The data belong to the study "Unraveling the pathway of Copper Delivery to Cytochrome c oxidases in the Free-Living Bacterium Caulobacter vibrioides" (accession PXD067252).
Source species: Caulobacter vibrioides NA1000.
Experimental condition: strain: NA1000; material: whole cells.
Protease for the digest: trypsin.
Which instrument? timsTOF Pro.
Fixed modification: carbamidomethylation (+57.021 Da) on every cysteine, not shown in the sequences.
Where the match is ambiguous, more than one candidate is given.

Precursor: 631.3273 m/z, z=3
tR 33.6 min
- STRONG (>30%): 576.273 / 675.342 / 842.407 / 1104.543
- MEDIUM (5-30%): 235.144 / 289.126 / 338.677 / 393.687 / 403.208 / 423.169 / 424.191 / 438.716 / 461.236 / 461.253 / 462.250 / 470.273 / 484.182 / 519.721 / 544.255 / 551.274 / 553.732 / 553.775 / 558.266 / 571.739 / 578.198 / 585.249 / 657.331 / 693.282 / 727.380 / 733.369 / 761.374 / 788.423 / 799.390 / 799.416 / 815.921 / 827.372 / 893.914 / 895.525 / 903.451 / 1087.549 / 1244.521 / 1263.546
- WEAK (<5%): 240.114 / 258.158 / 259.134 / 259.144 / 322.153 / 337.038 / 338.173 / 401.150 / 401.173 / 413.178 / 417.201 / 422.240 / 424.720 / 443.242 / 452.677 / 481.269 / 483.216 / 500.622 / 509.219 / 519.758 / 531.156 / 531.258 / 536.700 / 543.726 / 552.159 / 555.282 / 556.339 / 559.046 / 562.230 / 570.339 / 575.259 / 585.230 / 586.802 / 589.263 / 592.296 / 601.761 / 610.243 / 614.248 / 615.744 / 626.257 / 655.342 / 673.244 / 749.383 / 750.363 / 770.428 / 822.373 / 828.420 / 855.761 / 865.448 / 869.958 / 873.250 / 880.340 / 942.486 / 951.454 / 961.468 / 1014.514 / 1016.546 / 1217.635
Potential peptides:
  YVCKPVELDIVN[Deamidated]GQTR (99%)
Chemical formula: C82H134N22O27S; Mass error: +4.8 ppm; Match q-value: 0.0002; Protein match: Phosphoribosylformylglycinamidine synthase subunit PurQ (purQ, Q9A5F3); Protein positions: 111-126; Neutral mass: 1890.960 Da; Order taken from the database: Y1-C3, P5-E7, G13-R16
Fragment annotation: 235.144 (a2), 258.158 (y2-H2O), 259.144 (y2-NH3), 338.173 (y6++), 423.169 (b3), 438.716 (b7++), 443.242 (y4-H2O), 461.253 (y4), 544.255 (b9-NH3++), 551.274 (b4), 558.266 (y5-H2O), 576.273 (y5), 657.331 (y6-H2O), 675.342 (y6), 770.428 (y7-H2O), 788.423 (y7), 903.451 (y8), 1016.546 (y9), 1104.543 (b9), 1217.635 (b10)